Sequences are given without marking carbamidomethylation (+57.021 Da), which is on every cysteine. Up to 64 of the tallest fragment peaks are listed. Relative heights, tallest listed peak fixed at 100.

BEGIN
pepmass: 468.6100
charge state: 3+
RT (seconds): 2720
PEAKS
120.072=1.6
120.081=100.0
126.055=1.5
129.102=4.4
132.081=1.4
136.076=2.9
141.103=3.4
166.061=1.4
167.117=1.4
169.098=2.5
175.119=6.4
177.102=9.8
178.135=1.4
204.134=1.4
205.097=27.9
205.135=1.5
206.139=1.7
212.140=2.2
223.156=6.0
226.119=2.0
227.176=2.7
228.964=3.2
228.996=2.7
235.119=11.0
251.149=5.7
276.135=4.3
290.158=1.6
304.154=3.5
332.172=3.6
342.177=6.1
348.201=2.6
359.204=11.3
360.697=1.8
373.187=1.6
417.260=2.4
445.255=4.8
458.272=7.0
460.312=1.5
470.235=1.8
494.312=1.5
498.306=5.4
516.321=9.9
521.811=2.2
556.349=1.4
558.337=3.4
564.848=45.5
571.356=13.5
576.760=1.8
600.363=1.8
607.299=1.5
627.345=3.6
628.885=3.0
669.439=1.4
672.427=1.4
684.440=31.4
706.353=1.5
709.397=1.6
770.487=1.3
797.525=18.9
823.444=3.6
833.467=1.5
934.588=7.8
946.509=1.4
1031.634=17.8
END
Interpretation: FGAPPHIIIVPSR (99%)
Modified residues: none
Monoisotopic mass: 1402.8085 Da
Matched intensity: 85%
Bonds covered: 10 of 12
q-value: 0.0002
Observed mass: 1402.808 Da
What each peak is: 120.08 (immonium F); 141.10 (internal AP-CO); 169.10 (internal AP); 175.12 (y1); 177.10 (a2); 205.10 (b2); 223.16 (internal HI-CO); 226.12 (internal GAP); 227.18 (internal II); 235.12 (internal PH); 251.15 (internal HI); 276.14 (b3); 304.15 (b6^2); 332.17 (internal PPH); 342.18 (y3-NH3); 348.20 (internal PHI); 359.20 (y3); 360.70 (b7^2); 373.19 (b4); 445.26 (internal PPHI); 458.27 (y4); 470.24 (b5); 516.32 (y9^2); 558.34 (internal PPHII); 564.85 (y10^2); 571.36 (y5); 600.36 (y11^2); 607.30 (b6); 684.44 (y6); 797.53 (y7); 833.47 (b8); 934.59 (y8); 1031.63 (y9)

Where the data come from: Sample details: organism: Metallosphaera javensis and Candidatus Micrarchaeota ARM-1; material: whole cells; treatment: co-culture with symbiont ARM-1. The digestion used trypsin. Spectra were acquired by HCD fragmentation; the instrument was Orbitrap Exploris 480.